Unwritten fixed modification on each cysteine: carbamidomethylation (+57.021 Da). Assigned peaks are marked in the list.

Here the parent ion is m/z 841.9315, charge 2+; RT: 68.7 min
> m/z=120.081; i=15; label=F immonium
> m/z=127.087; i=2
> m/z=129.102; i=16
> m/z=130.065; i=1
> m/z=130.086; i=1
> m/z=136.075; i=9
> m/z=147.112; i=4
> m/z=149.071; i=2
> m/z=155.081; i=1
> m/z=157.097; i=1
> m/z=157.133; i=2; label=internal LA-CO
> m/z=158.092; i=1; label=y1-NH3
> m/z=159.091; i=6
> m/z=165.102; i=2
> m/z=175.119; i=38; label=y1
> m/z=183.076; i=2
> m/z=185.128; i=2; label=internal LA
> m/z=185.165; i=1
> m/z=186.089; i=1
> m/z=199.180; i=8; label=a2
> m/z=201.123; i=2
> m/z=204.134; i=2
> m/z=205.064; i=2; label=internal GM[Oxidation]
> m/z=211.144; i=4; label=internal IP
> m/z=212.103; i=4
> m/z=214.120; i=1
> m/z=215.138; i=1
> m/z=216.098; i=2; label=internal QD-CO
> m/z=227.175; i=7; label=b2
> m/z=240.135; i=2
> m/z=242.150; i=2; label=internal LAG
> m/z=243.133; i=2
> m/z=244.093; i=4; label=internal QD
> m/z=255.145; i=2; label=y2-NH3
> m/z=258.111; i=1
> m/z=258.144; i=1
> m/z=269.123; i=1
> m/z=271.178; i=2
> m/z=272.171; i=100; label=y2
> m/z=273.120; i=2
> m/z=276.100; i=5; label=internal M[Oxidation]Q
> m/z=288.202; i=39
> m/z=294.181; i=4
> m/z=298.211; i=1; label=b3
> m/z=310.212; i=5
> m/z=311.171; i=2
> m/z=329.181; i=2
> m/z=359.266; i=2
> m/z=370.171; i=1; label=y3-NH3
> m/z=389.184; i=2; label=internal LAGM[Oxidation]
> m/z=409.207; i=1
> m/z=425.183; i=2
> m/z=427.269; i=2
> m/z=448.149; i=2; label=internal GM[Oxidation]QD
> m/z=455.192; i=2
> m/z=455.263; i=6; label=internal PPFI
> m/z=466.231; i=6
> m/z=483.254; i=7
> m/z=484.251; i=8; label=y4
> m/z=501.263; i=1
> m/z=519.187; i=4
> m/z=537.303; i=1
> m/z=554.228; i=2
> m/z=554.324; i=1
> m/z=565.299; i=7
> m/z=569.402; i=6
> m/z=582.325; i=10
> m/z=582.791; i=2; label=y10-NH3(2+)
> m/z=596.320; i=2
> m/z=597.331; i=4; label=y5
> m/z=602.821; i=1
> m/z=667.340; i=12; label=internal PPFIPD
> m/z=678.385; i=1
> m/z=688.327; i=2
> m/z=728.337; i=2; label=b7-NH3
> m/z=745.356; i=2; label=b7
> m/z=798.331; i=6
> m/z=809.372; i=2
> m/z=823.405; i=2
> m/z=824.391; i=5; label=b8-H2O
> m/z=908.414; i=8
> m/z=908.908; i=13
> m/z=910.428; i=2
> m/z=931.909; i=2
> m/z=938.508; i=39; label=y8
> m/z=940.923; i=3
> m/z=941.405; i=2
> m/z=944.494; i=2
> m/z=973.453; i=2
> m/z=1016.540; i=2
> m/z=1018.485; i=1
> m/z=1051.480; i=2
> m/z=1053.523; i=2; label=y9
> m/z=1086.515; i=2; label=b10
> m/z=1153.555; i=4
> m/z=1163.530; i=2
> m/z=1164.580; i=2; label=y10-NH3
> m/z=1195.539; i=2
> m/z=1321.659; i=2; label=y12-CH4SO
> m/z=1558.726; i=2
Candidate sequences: {"LLAGM[Oxidation]QDPPFIPDPR": 0.99}
Modifications: oxidation on M5 | Formula: C76H119N19O22S | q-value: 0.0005 | Organism: Dreissena polymorpha | Observed mass: 1681.848 Da

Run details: Sample: Dreissena polymorpha. Digest: trypsin. The instrument in this experiment was Q Exactive.